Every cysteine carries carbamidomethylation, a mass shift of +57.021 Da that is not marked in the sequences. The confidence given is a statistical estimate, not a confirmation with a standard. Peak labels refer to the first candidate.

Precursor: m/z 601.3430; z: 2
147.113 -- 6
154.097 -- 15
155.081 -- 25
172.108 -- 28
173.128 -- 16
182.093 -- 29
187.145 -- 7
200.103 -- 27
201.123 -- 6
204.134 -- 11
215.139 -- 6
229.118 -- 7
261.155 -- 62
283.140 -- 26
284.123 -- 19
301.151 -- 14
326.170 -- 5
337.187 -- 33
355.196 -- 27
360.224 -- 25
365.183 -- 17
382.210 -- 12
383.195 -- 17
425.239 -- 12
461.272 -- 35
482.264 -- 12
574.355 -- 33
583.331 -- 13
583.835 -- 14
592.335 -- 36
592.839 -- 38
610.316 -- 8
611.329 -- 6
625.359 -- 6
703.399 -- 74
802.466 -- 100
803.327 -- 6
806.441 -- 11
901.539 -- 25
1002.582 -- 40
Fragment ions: y1 147.11, a2 172.11, TV-CO internal 173.13, b2-H2O 182.09, LT-CO internal 187.15, b2 200.10, TV internal 201.12, y2 204.13, LT internal 215.14, VE internal 229.12, y3 261.16, b3-H2O 283.14, b3-NH3 284.12, b3 301.15, y4 360.22, b4-H2O 382.21, b4-NH3 383.20, y5 461.27, b5-NH3 482.26, y6 574.36, precursor-H2O(2+) 592.34, precursor-H2O(2+) 13C 592.84, b6-H2O 610.32, y7 703.40, y8 802.47, y9 901.54, y10 1002.58
Suggested sequence: QATVVELTVGGK 99%
Formula: C52H92N14O18
Share of listed intensity explained: 79%
Bonds covered: 10 of 11
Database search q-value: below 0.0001
Protein match: Molybdopterin oxidoreductase (B9G79_10835, A0A1Z3N9A3)
Protein's organism: Bdellovibrio bacteriovorus

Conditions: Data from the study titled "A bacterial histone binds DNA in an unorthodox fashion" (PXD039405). The sample: organism: Bdellovibrio bacteriovorus; material: cells; extract: whole cell extract; method: Q Exactive, HCD, 120 min gradient. Cleavage enzyme: trypsin. Fragmented using HCD.